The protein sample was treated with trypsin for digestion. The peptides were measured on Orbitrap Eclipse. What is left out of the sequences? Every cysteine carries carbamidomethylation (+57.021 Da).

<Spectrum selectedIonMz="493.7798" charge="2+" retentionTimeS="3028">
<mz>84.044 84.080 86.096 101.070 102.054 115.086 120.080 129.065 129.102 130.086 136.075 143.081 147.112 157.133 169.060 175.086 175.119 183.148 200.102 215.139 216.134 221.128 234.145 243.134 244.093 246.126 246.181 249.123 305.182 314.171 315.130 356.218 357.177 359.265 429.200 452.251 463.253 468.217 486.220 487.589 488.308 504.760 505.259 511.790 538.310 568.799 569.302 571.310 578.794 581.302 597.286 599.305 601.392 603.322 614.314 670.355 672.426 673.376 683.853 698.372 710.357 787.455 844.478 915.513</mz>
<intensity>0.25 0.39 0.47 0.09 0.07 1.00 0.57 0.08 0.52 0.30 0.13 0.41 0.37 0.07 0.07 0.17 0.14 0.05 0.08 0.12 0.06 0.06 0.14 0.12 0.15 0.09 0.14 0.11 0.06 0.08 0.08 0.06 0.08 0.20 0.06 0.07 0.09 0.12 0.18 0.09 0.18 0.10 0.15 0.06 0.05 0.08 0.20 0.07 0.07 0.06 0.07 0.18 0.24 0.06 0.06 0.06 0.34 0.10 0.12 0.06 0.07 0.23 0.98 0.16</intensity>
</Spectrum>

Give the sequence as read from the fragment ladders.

The precursor m/z of 493.7798 at charge 2+ translates to a neutral mass of 985.545 Da.

The y ladder begins at 19.018 (water plus a proton) and is read from the C-terminus:
y1 147.112: +128.094 = K
y2 246.181: +99.069 = V
y3 359.265: +113.084 = L/I
y4 488.308: +129.043 = E
y5 601.392: +113.084 = L/I
y6 672.426: +71.034 = A
y7 787.455: +115.029 = D
y8 844.478: +57.023 = G
y9 915.513: +71.035 = A
Spacing between the final y ion and MH+: 71.04 = A

b series, reading in from the N-terminus, initial value a proton (1.007):
b2 143.081: +142.074 = possibly A + A
b3 200.102: +57.021 = G
b4 315.130: +115.028 = D

Peptide: AAGDALELVK | calculated mass: 985.544 Da. The masses do not tell L from I, so that choice is not read from the ladders.

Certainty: 99%
Interpreted peaks: immonium E-18 84.044, immonium K-17 84.080, immonium L/I 86.096, AG-28 internal 101.070, immonium E 102.054, a2 115.086, AG internal 129.065, y1-18 129.102, y1-17 130.086, b2 143.081, y1 147.112, b3 200.102, LE-28 internal 215.139, LE internal 243.134, AGD internal 244.093, y2 246.181, ALE internal 314.171, b4 315.130, LEL internal 356.218, GDAL internal 357.177, y3 359.265, DALE internal 429.200, y4 488.308, y5 601.392, y6 672.426, y7 787.455, y8 844.478, y9 915.513